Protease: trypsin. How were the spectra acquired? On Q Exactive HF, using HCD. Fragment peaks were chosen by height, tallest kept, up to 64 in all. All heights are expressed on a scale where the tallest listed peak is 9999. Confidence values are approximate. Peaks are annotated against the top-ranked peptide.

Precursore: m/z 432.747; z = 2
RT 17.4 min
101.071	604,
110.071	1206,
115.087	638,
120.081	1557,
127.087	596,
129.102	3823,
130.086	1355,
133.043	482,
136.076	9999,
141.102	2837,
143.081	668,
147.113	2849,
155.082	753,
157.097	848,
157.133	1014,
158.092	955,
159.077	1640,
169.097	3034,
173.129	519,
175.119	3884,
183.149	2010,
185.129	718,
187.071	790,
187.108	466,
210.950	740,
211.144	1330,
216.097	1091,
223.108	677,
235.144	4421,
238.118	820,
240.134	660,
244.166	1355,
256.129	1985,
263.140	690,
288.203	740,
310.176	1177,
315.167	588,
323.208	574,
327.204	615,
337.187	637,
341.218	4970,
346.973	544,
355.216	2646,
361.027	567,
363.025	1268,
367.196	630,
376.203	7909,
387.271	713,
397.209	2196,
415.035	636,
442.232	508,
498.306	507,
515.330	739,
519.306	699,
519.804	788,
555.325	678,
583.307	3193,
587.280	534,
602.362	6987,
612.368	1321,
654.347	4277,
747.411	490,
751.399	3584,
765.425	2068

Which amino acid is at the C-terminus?
The residue is lysine (K).

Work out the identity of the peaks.
y1-H2O	129.102
y1-NH3	130.086
imm Y	136.076
y1	147.113
a2	183.149
b2	211.144
internal PAS-H2O	238.118
internal PAS	256.129
y2	310.176
y7-H2O²⁺	367.196
y7²⁺	376.203
y3	397.209
internal PASVS	442.232
y5	583.307
y6	654.347
y7	751.399

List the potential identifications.
IPASVSYK
Conf.: 99%
Close rivals: none
Likely also present: VYSQVLR [z=2] - y1 175.119, b2 263.140, y2 288.203, y3 387.271, y4 515.330, y5 602.362, y6 765.425